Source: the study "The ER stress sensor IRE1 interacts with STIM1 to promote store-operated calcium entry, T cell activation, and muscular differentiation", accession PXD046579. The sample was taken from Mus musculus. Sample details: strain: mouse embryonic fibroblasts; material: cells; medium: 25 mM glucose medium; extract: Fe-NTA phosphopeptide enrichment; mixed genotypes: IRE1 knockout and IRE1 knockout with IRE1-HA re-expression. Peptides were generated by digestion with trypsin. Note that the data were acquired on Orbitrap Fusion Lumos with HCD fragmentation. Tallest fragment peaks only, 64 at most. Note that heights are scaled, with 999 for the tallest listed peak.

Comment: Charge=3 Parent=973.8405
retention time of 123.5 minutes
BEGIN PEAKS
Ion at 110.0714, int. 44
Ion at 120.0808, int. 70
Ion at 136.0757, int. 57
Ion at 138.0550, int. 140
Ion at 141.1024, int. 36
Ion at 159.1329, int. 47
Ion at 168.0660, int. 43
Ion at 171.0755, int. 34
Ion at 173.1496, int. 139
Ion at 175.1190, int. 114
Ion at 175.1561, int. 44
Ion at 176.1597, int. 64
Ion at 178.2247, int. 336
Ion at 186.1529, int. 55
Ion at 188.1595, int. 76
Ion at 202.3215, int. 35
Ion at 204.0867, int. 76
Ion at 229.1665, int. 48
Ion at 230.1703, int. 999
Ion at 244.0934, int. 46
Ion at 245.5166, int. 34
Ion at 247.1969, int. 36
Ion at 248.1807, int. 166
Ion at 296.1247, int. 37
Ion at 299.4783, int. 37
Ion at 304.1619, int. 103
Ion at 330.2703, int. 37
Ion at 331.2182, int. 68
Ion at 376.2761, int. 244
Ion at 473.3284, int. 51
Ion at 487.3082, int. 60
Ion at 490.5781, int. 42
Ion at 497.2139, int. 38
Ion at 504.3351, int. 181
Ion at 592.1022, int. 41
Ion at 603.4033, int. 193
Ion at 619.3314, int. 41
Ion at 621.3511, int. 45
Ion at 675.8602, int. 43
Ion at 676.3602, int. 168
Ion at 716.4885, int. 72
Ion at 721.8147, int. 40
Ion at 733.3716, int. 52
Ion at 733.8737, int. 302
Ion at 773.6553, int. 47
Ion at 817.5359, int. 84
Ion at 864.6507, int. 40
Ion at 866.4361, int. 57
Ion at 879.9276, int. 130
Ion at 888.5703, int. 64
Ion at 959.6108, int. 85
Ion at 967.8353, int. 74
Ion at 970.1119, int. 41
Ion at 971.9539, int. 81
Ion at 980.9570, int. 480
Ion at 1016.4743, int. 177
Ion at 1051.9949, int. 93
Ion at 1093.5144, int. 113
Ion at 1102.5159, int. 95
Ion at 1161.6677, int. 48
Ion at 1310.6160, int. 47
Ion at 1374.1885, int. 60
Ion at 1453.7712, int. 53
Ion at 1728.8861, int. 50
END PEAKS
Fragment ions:
230.1703	whole tag
980.9570	b14(2+)
733.8737	b10(2+)
376.2761	y1
603.4033	y3
504.3351	y2
1016.4743	b15(2+)
676.3602	b9(2+)
879.9276	b12(2+)
1093.5144	b17-H2O(2+)
1102.5159	b17(2+)
1051.9949	b16(2+)
959.6108	y7
817.5359	y5
971.9539	b14-H2O(2+)
967.8353	precursor-H2O(3+)
716.4885	y4
331.2182	b1
888.5703	y6
487.3082	y2-NH3
136.0757	Y immonium
1453.7712	y11
1161.6677	y9
Match: [+229.1629]-TGSTSSK[+229.1629]EDDYESDAATIVQK[+229.1629], probability 0.99
Modified residues: a TMT 6/10/11-plex tag on the N-terminus, a TMT 6/10/11-plex tag on K7 and a TMT 6/10/11-plex tag on K21; Molecular formula: C115[13C]12H206N27[15N]3O47; Precursor mass error: +1.1 ppm; Backbone bonds with an ion: 11 of 20; Source protein: E3 ubiquitin-protein ligase UBR4 (Ubr4, A2AN08); Neutral mass: 2918.500 Da; Stretches of unproven order: G2-D9, Y11-E12, S13-D14